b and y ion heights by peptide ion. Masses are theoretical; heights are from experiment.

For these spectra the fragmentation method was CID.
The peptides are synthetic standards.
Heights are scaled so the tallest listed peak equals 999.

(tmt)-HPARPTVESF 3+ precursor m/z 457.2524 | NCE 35
166.086;240 y1
253.118;290 y2
268.163;10 b3++
346.214;100 b4++
367.229;130 b1
382.161;20 y3
445.264;230 b6++
481.229;20 y4
494.798;330 b7++
502.264;150 y9++
559.319;949 b8++
602.835;999 b9++
679.330;20 y6

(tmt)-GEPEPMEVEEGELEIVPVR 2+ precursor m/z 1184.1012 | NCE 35
371.240;130 y3
416.234;619 b2
470.309;110 y4
513.287;60 b3
583.393;270 y5
642.330;799 b4
712.435;90 y6
739.382;40 b5
825.519;370 y7
863.440;40 y15++
870.423;160 b6
954.562;100 y8
976.488;50 y17++
999.465;579 b7
1011.583;699 y9
1098.534;340 b8
1140.626;460 y10
1227.576;340 b9
1269.668;370 y11
1356.619;390 b10
1368.737;519 y12
1413.641;50 b11
1497.780;170 y13
1542.683;260 b12
1628.820;70 y14
1655.767;60 b13
1725.873;949 y15
1784.810;210 b14
1854.915;30 y16
1897.894;120 b15
1951.968;999 y17
1996.962;230 b16

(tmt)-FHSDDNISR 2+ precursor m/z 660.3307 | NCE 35
377.239;189 b1
416.195;38 b5++
472.215;132 y8++
473.217;189 b6++
489.278;999 y4
514.298;75 b2
529.759;57 b7++
573.275;75 b8++
601.330;57 b3
604.305;452 y5
716.357;452 b4
719.332;38 y6
806.364;132 y7
831.383;490 b5
943.423;283 y8
945.426;75 b6
1058.510;38 b7
1145.542;113 b8

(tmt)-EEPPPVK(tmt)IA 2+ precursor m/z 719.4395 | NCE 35
359.213;230 b1
427.289;40 y6++
475.815;70 y7++
488.255;789 b2
560.397;70 y3
585.308;70 b3
618.374;380 b7++
659.465;20 y4
674.916;370 b8++
682.361;20 b4
756.518;90 y5
853.571;130 y6
878.482;30 b6
950.624;999 y7
1079.666;60 y8